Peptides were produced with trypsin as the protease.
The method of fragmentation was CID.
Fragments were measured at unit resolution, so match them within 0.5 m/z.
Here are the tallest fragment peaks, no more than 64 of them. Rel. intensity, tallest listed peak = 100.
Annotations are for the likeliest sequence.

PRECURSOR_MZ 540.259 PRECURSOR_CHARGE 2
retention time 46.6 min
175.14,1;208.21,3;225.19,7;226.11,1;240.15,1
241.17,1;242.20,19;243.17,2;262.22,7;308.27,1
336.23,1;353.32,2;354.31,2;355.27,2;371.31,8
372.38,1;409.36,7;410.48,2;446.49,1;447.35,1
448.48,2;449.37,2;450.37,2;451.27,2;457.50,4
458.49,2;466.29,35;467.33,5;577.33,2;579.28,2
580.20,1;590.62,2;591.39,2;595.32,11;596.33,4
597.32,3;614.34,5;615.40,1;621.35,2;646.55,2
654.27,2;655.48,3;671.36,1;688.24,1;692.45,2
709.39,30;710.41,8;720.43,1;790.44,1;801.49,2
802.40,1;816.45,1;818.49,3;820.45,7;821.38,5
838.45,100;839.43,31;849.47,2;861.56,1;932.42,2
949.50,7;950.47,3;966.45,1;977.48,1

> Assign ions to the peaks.
262.22 y(2) | 409.36 y(3) | 466.29 y(4) | 595.32 y(5) | 709.39 y(6) | 355.27 y(6)^2 | 838.45 y(7) | 242.20 b(2) | 371.31 b(3) | 614.34 b(5) | 818.49 b(7) | 820.45 y(7)-18 | 949.50 y(8)-17 | 225.19 b(2)-17 | 354.31 b(3)-17 | 801.49 b(7)-17 | 372.38 b(3) M+1 | 410.48 y(3) M+1 | 615.40 b(5) M+1 | 710.41 y(6) M+1 | 802.40 b(7)-17 M+1 | 839.43 y(7) M+1 | 950.47 y(8)-17 M+1

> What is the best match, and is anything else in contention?
LQENEGFSR (99%)

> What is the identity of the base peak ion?
The peak at m/z 838.45 is assigned to y(7), which represents the last 7 residues (ENEGFSR), charge 1+.